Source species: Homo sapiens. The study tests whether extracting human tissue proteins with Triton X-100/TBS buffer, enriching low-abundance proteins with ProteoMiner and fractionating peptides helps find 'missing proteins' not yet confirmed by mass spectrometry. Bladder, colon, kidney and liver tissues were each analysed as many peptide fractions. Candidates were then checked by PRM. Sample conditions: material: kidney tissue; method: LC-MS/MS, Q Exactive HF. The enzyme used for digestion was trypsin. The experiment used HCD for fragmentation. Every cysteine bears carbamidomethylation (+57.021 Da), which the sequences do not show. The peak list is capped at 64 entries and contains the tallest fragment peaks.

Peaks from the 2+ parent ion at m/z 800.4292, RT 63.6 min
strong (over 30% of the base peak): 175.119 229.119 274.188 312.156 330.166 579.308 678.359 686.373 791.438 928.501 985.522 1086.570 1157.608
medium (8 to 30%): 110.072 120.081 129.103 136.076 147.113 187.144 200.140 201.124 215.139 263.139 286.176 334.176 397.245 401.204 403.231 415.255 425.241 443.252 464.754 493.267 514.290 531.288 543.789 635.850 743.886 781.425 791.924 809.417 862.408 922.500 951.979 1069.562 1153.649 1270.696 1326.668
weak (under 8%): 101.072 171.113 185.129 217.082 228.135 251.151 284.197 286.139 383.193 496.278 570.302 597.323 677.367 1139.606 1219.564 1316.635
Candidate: LDTLATGHLFQEVR
Probability: 0.99
Modified residues: none
Error: +1.4 ppm
Share of listed intensity explained: 85%
Backbone bonds with an ion: 13 of 13
Taxon: Homo sapiens
Residues whose order the peaks leave open: none
Assigned peaks:
1086.570	y9
985.522	y8
1157.608	y10
330.166	b3
791.438	y6
678.359	y5
686.373	y12²⁺
274.188	y2
928.501	y7
312.156	b3-H2O
175.119	y1
229.119	b2
579.308	y10²⁺
635.850	y11²⁺
401.204	int(DTLA)
543.789	y9²⁺
531.288	y4
215.139	int(TL)
425.241	b4-H2O
187.144	int(TL-CO)
110.072	immonium H
809.417	b8
743.886	y13²⁺
1270.696	y11
922.500	b9
201.124	a2
415.255	a4
120.081	immonium F
286.176	int(TLA)
443.252	b4
464.754	y7²⁺
781.425	a8
514.290	b5
493.267	y8²⁺
403.231	y3
1326.668	b12
1069.562	b10
677.367	y12-H2O²⁺
217.082	int(DT)
597.323	b6-H2O
496.278	b5-H2O
185.129	int(LA)
570.302	y10-H2O²⁺
1139.606	y10-H2O
251.151	int(HL)
101.072	immonium Q